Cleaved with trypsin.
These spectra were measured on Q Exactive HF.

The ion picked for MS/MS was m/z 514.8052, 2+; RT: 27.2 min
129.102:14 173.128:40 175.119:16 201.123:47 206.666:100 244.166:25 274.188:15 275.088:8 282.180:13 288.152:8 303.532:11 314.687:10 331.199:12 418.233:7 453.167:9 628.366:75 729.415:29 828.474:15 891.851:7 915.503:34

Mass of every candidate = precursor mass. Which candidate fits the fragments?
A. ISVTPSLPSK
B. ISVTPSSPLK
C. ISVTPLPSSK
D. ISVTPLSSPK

D, that is, ISVTPLSSPK.

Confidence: very strong, 99%
Matched peaks: {"244.17": "y2", "331.20": "y3", "418.23": "y4", "628.37": "y6", "314.69": "y6++", "729.42": "y7", "828.47": "y8", "915.50": "y9", "201.12": "b2", "129.10": "y1-H2O", "282.18": "b3-H2O", "173.13": "a2"}